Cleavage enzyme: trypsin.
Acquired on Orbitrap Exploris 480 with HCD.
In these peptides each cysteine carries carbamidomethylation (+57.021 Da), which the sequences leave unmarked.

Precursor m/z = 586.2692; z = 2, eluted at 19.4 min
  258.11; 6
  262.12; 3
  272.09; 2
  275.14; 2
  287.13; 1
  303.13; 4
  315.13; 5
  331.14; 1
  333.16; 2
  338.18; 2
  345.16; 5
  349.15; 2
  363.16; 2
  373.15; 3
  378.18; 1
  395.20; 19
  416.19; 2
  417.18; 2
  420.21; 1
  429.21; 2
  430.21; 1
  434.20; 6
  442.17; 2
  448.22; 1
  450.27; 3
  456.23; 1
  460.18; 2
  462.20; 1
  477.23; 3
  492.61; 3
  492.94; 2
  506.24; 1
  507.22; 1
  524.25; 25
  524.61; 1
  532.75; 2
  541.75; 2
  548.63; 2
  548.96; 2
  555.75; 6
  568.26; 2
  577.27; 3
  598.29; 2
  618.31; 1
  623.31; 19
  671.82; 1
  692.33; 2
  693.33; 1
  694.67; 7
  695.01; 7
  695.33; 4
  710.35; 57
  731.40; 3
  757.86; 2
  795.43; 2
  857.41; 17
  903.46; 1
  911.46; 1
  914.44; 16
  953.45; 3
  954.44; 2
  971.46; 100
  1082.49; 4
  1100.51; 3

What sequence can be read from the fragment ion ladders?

For the precursor at m/z 586.2692 in charge state 2+, the neutral mass is 1170.524 Da.

y series | from C-terminus | start H2O + H+ (19.018):
y2 338.18: +319.16 = a gap, perhaps R + Y
y3 395.20: +57.02 = G
y4 524.25: +129.05 = E
y5 623.31: +99.06 = V
y6 710.35: +87.04 = S
y7 857.41: +147.06 = F
y8 914.44: +57.03 = G
y9 971.46: +57.02 = G
y10 1100.51: +129.05 = E
From: last y ion; to: whole peptide (MH+); difference: 71.02 = A

The b series goes from the N-terminus, and its starting value is a proton (1.007):
b? 258.11: +257.10 = a gap, perhaps A + W, or C(+57.02) + P, or E + Q
b? 315.13: +57.02 = G
b? 462.20: +147.07 = F

These steps get as far as AEGGFSVEG<gap 319.16>, leaving the gaps open.

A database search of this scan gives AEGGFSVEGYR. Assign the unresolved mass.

- YR: calculated 319.164, observed 319.16
Peptide mass: 1170.531 Da (calculated).

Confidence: 90%
Explained peaks: 258.11 b3 | 262.12 GGF internal | 287.13 a4 | 315.13 b4 | 338.18 y2 | 349.15 GGFS internal | 378.18 y3-NH3 | 395.20 y3 | 420.21 y7-H2O(2+) | 429.21 y7(2+) | 434.20 a5 | 462.20 b5 | 477.23 y9-H2O(2+) | 506.24 y4-H2O | 507.22 y4-NH3 | 524.25 y4 | 541.75 y10-H2O(2+) | 577.27 prec-H2O(2+) | 623.31 y5 | 692.33 y6-H2O | 693.33 y6-NH3 | 710.35 y6 | 857.41 y7 | 914.44 y8 | 953.45 y9-H2O | 954.44 y9-NH3 | 971.46 y9 | 1082.49 y10-H2O | 1100.51 y10